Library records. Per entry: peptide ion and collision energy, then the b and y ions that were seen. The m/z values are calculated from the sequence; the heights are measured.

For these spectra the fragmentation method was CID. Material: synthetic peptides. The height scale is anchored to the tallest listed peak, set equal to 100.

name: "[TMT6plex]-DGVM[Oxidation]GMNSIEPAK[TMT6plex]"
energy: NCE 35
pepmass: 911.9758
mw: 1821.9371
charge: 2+
mass_to_charge: [345.197,376.276,402.219,447.313,501.287,544.366,648.322,673.408,705.344,786.492,836.384,873.524,950.427,987.567,1037.459,1118.608,1150.543,1175.629,1279.586,1322.665,1447.676,1478.754]
abundance: [28,23,6,3,14,100,6,23,3,7,12,14,7,12,4,2,11,11,47,7,6,14]
assignment: ["b1","y1","b2","y2","b3","y3","b4","y4","b5","y5","b6","y6","b7","y7","b8","y8","b9","y9","b10","y10","b12","y12"]

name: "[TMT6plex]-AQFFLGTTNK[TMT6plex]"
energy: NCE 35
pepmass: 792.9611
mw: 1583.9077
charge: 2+
mass_to_charge: [301.207,376.276,429.266,490.319,576.334,591.366,692.414,723.403,749.435,836.487,862.520,893.508,994.556,1009.588,1095.604,1156.656,1209.646,1284.715]
abundance: [18,12,36,16,43,23,18,59,100,63,51,20,15,47,6,42,9,27]
assignment: ["b1","y1","b2","y2","b3","y3","y4","b4","y5","b5","y6","b6","b7","y7","b8","y8","b9","y9"]

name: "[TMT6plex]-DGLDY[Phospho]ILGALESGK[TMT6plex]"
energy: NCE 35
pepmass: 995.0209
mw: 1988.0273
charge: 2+
mass_to_charge: [345.197,376.276,402.219,433.297,445.761,502.303,515.303,520.329,558.845,630.330,649.372,680.360,737.873,762.456,794.415,822.926,833.493,873.359,890.514,986.443,1003.599,1099.527,1116.683,1156.549,1227.586,1340.670,1359.712,1469.713,1474.739,1556.745,1587.823,1613.766,1644.845]
abundance: [39,21,8,15,1,5,23,42,2,79,27,2,6,48,4,3,25,32,100,32,33,58,20,25,44,20,67,28,20,3,5,3,52]
assignment: ["b1","y1","b2","y2","y7++","y8++","b3","y3","y9++","b4","y4","y10++","y11++","y5","y12++","y13++","y6","b5","y7","b6","y8","b7","y9","b8","b9","b10","y10","b11","y11","b12","y12","b13","y13"]

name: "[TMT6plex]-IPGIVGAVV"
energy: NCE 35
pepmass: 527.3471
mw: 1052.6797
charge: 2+
mass_to_charge: [217.155,343.254,444.282,610.413,709.481,711.440,837.540]
abundance: [25,25,12,25,25,25,100]
assignment: ["y2","b1","y5","b4","b5","y8","b7"]

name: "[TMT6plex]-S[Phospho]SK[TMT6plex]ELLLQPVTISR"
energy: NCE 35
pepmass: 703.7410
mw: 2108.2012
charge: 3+
mass_to_charge: [262.151,336.706,375.235,397.169,400.735,421.233,457.277,476.283,484.201,485.754,513.819,542.296,570.361,575.351,598.838,634.882,655.380,719.410,767.936,800.462,813.511,817.470,841.458,857.027,867.994,913.547,924.536,968.052,970.501,1026.631,1083.585,1139.715,1196.669,1268.757,1309.753]
abundance: [3,4,4,14,1,16,2,11,3,38,2,69,3,13,100,7,87,97,6,53,15,8,3,61,9,63,4,8,3,29,2,19,2,5,3]
assignment: ["y2","y6++","y3","b1","y7++","b3++","y8++","y4","b2","b4++","y9++","b5++","y10++","y5","b6++","y11++","b7++","b8++","b9++","y7","y12++","b10++","b3","y13++","b11++","y8","b12++","b13++","b4","y9","b5","y10","b6","y11","b7"]

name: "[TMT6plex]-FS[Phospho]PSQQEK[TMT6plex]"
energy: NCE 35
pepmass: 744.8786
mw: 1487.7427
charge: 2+
mass_to_charge: [376.276,377.239,424.737,473.264,505.318,544.237,556.763,633.377,641.290,728.322,761.435,848.468,856.380,945.520,984.439,1112.519,1113.482]
abundance: [21,10,1,4,5,14,49,12,3,13,5,1,3,100,2,4,9]
assignment: ["y1","b1","y5++","y6++","y2","b2","y7++","y3","b3","b4","y4","y5","b5","y6","b6","y7","b7"]

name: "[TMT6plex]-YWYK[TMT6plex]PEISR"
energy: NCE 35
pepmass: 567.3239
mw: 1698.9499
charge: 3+
mass_to_charge: [175.119,188.121,262.151,375.235,393.234,479.798,504.278,550.321,579.313,598.847,601.330,654.369,663.368,719.910,742.376,763.426,958.588]
abundance: [7,1,1,20,13,7,1,79,6,2,22,41,100,29,8,34,2]
assignment: ["y1","y3++","y2","y3","b1","y6++","y4","b4++","b2","b5++","y5","y8++","b6++","b7++","b3","b8++","y6"]

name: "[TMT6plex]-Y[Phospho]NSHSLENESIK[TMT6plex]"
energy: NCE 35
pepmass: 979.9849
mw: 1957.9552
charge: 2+
mass_to_charge: [376.276,473.200,474.764,489.360,570.750,576.392,587.243,643.351,674.275,686.867,692.293,705.434,735.809,743.889,792.351,811.334,819.477,898.366,948.520,1011.450,1061.604,1140.492,1148.636,1254.535,1285.695,1372.727,1383.578,1470.610,1486.770,1583.694]
abundance: [66,15,1,22,2,58,18,5,9,14,4,23,4,5,4,46,68,15,100,5,34,42,44,14,26,16,35,8,12,10]
assignment: ["y1","b1","y6++","y2","b7++","y3","b2","y9++","b3","y10++","b9++","y4","b10++","y11++","b11++","b4","y5","b5","y6","b6","y7","b7","y8","b8","y9","y10","b9","b10","y11","b11"]

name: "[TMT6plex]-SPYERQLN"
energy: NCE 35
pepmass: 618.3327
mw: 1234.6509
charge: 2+
mass_to_charge: [246.145,317.202,330.177,374.203,414.255,431.735,460.235,495.764,530.305,552.306,577.318,659.347,706.361,822.410,862.462,919.463,990.521]
abundance: [3,61,1,3,4,71,3,53,47,68,42,3,82,4,12,100,5]
assignment: ["y2","b1","y5++","y3","b2","b5++","y7++","b6++","y4","b7++","b3","y5","b4","y6","b5","y7","b6"]

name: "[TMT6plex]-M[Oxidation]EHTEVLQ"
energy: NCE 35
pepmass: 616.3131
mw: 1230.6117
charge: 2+
mass_to_charge: [260.160,359.229,372.681,428.214,437.202,486.737,506.248,543.279,589.319,643.307,744.355,873.397,972.466,1085.550]
abundance: [10,2,1,3,27,76,1,100,2,5,3,8,20,10]
assignment: ["y2","y3","b4++","y7++","b5++","b6++","b2","b7++","y5","b3","b4","b5","b6","b7"]

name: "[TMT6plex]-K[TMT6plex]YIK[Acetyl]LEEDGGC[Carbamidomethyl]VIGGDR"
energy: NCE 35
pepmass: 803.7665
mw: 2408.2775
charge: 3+
mass_to_charge: [294.218,347.167,375.749,404.189,432.291,445.711,503.225,517.273,567.746,573.886,587.428,616.341,638.407,688.809,702.929,750.491,760.442,773.862,776.372,788.953,817.464,830.404,833.393,863.576,890.415,897.479,947.013,1003.555,1005.442,1032.066,1033.681,1060.577,1118.090,1134.484,1146.765,1263.527,1275.808,1376.611,1404.850,1546.717,1659.801]
abundance: [3,1,15,11,16,1,16,77,1,39,6,8,55,4,22,7,100,4,16,8,9,2,8,8,60,22,20,17,24,3,9,2,17,18,5,16,3,11,1,4,1]
assignment: ["b1++","y3","b2++","y4","b3++","y9++","y10++","y5","y11++","b5++","b1","y6","b6++","y13++","b7++","b2","b8++","y14++","y7","b9++","b10++","y15++","y8","b3","y9","b11++","b12++","b13++","y10","b14++","b4","b15++","b16++","y11","b5","y12","b6","y13","b7","y14","y15"]

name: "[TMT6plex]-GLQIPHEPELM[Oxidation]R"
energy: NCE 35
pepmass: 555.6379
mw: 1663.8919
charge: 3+
mass_to_charge: [435.238,438.269,464.221,502.790,512.748,528.334,615.838,641.418,661.334,672.380,745.897,790.376,927.435,1024.488]
abundance: [7,47,3,100,33,37,7,73,67,3,10,20,7,3]
assignment: ["y3","b6++","y7++","b7++","y8++","b3","b9++","b4","y5","b10++","b11++","y6","y7","y8"]

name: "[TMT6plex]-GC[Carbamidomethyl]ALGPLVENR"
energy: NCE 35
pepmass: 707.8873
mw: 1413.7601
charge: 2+
mass_to_charge: [287.192,289.162,418.204,447.222,484.780,517.273,518.259,564.795,630.357,631.344,688.365,727.410,784.431,785.418,897.515,898.502,968.552,997.570,1126.613,1128.583,1240.656]
abundance: [13,62,13,35,2,12,59,2,9,81,86,36,82,30,46,75,25,56,100,16,23]
assignment: ["b1","y2","y3","b2","y9++","y4","b3","y10++","y5","b4","b5","y6","y7","b6","y8","b7","y9","b8","b9","y10","b10"]

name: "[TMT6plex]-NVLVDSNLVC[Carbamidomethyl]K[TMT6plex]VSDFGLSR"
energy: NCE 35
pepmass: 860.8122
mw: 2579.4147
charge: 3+
mass_to_charge: [344.213,432.257,443.282,556.366,579.325,619.359,655.434,694.352,699.374,748.908,770.461,781.384,805.450,850.992,880.452,900.526,905.988,944.042,963.501,971.536,1001.556,1013.035,1069.578,1075.090,1084.620,1103.601,1119.112,1160.143,1183.688,1203.659,1237.710,1343.719,1397.741,1496.809]
abundance: [7,2,10,13,64,2,8,3,6,6,32,7,7,5,4,12,51,5,8,7,100,10,16,4,5,6,8,3,4,8,2,1,4,1]
assignment: ["b1","y4","b2","b3","y5","y9++","b4","y6","y10++","y11++","b5","y7","y12++","b11++","y8","b12++","y14++","b13++","y15++","b7","b14++","y16++","y17++","b15++","b8","b16++","y18++","b17++","b9","b18++","y9","b10","y10","y11"]